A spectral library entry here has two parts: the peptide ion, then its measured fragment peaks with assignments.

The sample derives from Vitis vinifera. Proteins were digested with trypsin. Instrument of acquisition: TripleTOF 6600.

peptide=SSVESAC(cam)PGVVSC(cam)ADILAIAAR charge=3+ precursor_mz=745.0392
102.054 10 imm. E
133.043 36 imm. C(cam)
147.077 16 a2
155.083 26 int. PG
158.136 10
175.120 23 y1
226.157 12
228.085 11
229.119 15 int. VE
246.175 14
248.072 9 int. SC(cam)
254.152 18 int. PGV
256.122 19
256.131 28 b3-H2O
274.140 9 b3
298.139 9
315.118 11
317.191 50 y3
317.245 13
319.108 9 int. SAC(cam)
325.230 13
347.103 10 int. C(cam)AD
353.213 16
353.221 15 int. PGVV
386.192 10
396.189 10
403.182 15 b4
414.179 13 int. C(cam)PGV
430.277 55 y4
434.125 13
434.141 13
440.242 9
456.207 11
501.311 100 y5
513.237 11
525.217 10
525.240 13
533.203 12
543.239 21 b6-H2O
578.275 10
614.395 83 y6
703.281 11 b7-H2O
721.282 22 b7
727.477 37 y7
727.501 27
756.911 33 y15++
786.348 25
842.505 65 y8
843.491 9
843.530 16
875.357 16 b9
899.430 11
913.543 59 y9
914.574 13
974.432 20 b10
1073.474 9 b11
1073.516 12 y21++
1073.559 29
1073.585 32 y10
1098.603 10
1160.608 78 y11
1161.639 21
1161.659 12
1259.681 37 y12
Estimated confidence: confident, 99%

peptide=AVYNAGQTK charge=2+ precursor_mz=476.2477
129.105 6 y1-H2O
136.074 98 imm. Y
143.118 92 a2
144.119 8 a2 isotope
147.115 4 y1
155.081 2
169.095 4
171.114 55 b2
181.091 2
197.090 4
197.099 4
214.118 8
233.087 2
248.200 8
250.126 4
278.117 14 int. YN
334.181 8 b3
355.150 2
359.171 2
361.120 6
376.229 4 y3
382.670 2
382.686 4 y7-NH3++
391.178 8
391.860 6
398.200 2
401.174 2
418.186 11
418.202 6
423.203 2
433.238 36 y4
433.287 8
434.249 8 y4 isotope
436.187 2
441.238 2
445.707 2
448.220 2 b4
467.255 4 precursor-H2O++
467.731 14 precursor-NH3++
486.267 6 y5-H2O
502.216 4 b5-NH3
504.277 27 y5
518.215 2
534.242 2
581.275 8
601.293 8 y6-NH3
618.307 23
618.323 31 y6
629.271 4
629.285 4
638.293 14
721.328 2
739.348 21
763.374 4 y7-H2O
764.306 6
764.383 4 y7-NH3
765.370 6
780.023 2
781.388 100 y7
790.351 2
836.245 6
853.387 4
880.436 6 y8
881.457 4
Estimated confidence: confident, 99%

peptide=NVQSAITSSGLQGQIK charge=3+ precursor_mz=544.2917
101.070 29 imm. Q
102.055 13
127.203 9
129.083 27
130.064 18
130.083 9 y1-NH3
141.100 13
143.116 13
147.111 45 y1
169.092 18
186.122 100 a2
214.118 69 b2
216.099 13 int. QS
228.129 13
244.161 33
244.170 31
252.098 13
260.199 27 y2
269.117 37
287.130 13 int. QSA
297.116 13
325.115 13
342.179 25 b3
343.435 10
355.197 20
368.197 13
370.743 10
383.202 13
429.208 10 b4
445.278 99 y4
482.232 45 b5-H2O
500.245 41 b5
530.018 10
556.299 26 y5-NH3
556.325 25
573.331 69 y5
574.007 10
574.344 13 y5 isotope
589.422 14
613.330 32 b6
670.354 25
670.392 32
670.413 13
686.422 33 y6
702.827 18
733.335 32
743.431 69 y7
743.456 50
759.849 13
760.349 24
770.473 13
783.407 18 b8-H2O
830.457 49
830.486 56 y8
862.338 18
862.393 13
863.523 14
899.485 13 y9-H2O
899.504 13
917.480 43
917.513 78 y9
927.927 27
1018.506 13
1018.549 34 y10
Estimated confidence: fairly confident, 90%

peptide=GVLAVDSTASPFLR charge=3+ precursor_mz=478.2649
120.079 12 imm. F
129.102 58 a2
130.064 6
136.074 12
138.092 6
143.118 12
155.118 6
157.100 12 b2
157.131 6
159.092 23
171.114 6
175.116 12 y1
185.130 17
188.100 6
198.648 12
200.140 6
201.126 33
203.067 6
215.096 6
215.148 6
217.131 6
245.170 6
246.130 6
266.663 23 y4++
266.672 17
270.177 12 b3
272.189 6
286.101 6
302.136 6 int. VDS
310.187 17 y5++
313.235 6
326.176 6
341.212 17 b4
341.226 12
357.132 6
367.236 6
378.219 6
387.233 6 y7-H2O++
435.279 6 y3
435.294 6
439.191 6
445.279 12
466.255 6
489.261 6
494.272 6
532.323 100 y4
532.336 53
592.339 12
602.810 12
603.306 23
603.796 23
619.209 18
619.360 27 y5
619.367 23
690.367 12
690.395 23 y6
690.417 17
707.351 12
791.561 12
842.464 17
878.466 17
878.471 17 y8
993.485 17 y9
993.550 17
Estimated confidence: confident, 99%

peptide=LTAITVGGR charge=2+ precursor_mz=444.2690
102.057 7
110.073 7
120.083 7
129.100 19
133.050 8
136.072 19
147.113 7
152.119 7
157.134 7 int. AI-CO
158.091 7 y1-NH3
169.135 19
173.123 7
175.113 19 y1
183.152 7
185.125 7 int. AI
187.141 25 a2
197.127 35 b2-H2O
199.183 7
215.139 43 b2
223.101 13
232.142 7 y2
247.100 7
268.163 29 b3-H2O
282.172 7
286.173 41 b3
289.149 7
289.168 13 y3
298.646 14
310.177 7
316.118 7
326.123 7
351.195 7
368.157 7
369.216 7
371.204 7 y4-NH3
371.258 8
371.290 7
388.225 13 y4
388.237 19
392.151 7
399.240 7
402.227 7
404.234 13
412.202 7
435.262 13 precursor-H2O++
468.269 7
489.272 71 y5
489.299 28
490.283 13 y5 isotope
495.275 7
511.267 7
521.268 7
522.281 7
528.265 7
532.248 8
584.338 7 y6-H2O
591.322 7
602.357 45 y6
634.245 13
673.387 100
673.408 59 y7
774.447 36 y8
775.437 13 y8 isotope
784.420 13
Estimated confidence: confident, 99%